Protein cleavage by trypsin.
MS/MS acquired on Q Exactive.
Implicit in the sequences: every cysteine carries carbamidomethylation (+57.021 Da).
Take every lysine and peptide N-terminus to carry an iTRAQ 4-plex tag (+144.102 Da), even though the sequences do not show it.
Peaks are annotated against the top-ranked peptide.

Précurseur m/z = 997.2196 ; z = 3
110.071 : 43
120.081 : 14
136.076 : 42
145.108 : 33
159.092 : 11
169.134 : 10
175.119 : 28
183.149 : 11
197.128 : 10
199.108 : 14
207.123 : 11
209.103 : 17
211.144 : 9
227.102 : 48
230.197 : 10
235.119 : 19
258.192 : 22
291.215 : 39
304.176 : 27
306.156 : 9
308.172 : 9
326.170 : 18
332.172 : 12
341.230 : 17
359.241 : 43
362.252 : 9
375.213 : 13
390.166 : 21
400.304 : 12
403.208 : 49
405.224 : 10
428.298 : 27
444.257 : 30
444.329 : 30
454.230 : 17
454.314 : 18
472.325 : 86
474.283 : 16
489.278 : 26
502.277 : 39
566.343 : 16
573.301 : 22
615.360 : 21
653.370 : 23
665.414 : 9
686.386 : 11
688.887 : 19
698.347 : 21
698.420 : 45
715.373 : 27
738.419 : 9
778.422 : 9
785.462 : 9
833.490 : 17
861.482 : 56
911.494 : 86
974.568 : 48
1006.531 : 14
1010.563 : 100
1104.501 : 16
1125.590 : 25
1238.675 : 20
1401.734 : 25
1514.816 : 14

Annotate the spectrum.
110.071 [immonium H], 136.076 [immonium Y], 145.108 [whole tag], 169.134 [VP-CO internal], 175.119 [y1], 183.149 [LP-CO internal], 197.128 [VP internal], 199.108 [PE-CO internal], 207.123 [PH-CO internal], 209.103 [HA internal], 211.144 [LP internal], 227.102 [PE internal], 230.197 [a1], 235.119 [PH internal], 258.192 [b1], 306.156 [PHA internal], 308.172 [HAV internal], 326.170 [VPE internal], 332.172 [PPH internal], 341.230 [b2-H2O], 359.241 [b2], 390.166 [PEY internal], 403.208 [PPHA internal], 405.224 [PHAV internal], 444.329 [a3], 454.230 [PEVQ internal], 454.314 [b3-H2O], 472.325 [b3], 489.278 [y4], 502.277 [PPHAV internal], 615.360 [PPHAVI internal], 653.370 [b10++], 688.887 [b11++], 698.347 [y6-NH3], 698.420 [b5], 715.373 [y6], 738.419 [b12++], 833.490 [a6], 861.482 [b6], 911.494 [y8], 974.568 [b7], 1010.563 [y9], 1125.590 [y10], 1238.675 [y11], 1401.734 [y12], 1514.816 [y13]

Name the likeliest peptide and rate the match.
1. LTLPEYLPPHAVIYIDVPVPEVQSR: firm

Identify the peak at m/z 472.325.
Ion: b3. m/z: 472.325. Corresponds to the first 3 residues (LTL), charge 1+.

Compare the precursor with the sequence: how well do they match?
Expected m/z 997.2222; deviation -2.6 ppm.